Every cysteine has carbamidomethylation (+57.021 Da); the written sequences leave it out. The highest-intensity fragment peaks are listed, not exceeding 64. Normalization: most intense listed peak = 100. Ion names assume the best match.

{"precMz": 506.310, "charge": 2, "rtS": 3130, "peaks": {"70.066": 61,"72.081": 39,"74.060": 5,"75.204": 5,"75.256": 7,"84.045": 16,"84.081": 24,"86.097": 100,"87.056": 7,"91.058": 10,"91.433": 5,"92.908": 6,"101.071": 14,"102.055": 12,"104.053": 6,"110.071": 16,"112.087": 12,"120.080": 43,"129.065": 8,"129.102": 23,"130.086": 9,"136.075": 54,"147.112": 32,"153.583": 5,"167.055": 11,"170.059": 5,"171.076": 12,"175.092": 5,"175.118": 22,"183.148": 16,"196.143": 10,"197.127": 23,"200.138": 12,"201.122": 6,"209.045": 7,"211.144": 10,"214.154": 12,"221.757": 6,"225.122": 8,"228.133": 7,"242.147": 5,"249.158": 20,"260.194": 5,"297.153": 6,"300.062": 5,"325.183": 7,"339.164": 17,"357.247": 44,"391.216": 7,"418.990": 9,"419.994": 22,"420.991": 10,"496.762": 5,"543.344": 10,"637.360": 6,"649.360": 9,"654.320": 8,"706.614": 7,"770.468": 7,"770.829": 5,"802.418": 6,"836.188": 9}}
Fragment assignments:
ion	m/z
y1+ +K	147.11
y2+ +L	260.19
y3+ +P	357.25
y5+ +SV	543.34
y7+ +NL	770.47
b2+ +QL	242.15
y1-H2O+	129.10
y1-NH3+	130.09
b2-NH3+	225.12
b3-NH3+	339.16
b6-H2O+	637.36
a1+	101.07
a2+	214.15
int. PL-CO	183.15
int. VP	197.13
int. LN-CO	200.14
int. LS	201.12
int. PL	211.14
int. LN	228.13
Imm-P	70.07
Imm-V	72.08
Imm-Q-NH3	84.05
Imm-K-NH3	84.08
Imm-L/I	86.10
Imm-N	87.06
Best candidate: QLNLSVPLK
Conf.: 99%
Runners-up: none
Molecular formula: C46H82N12O13
Calculated monoisotopic mass: 1010.6124 Da
Matched intensity: 56%
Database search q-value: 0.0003
Order taken from the database: Q1-L2, N3-L4, S5-V6

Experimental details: Derived from Nitrospira moscoviensis. Cleavage enzyme: trypsin. Instrument for these spectra: Q Exactive.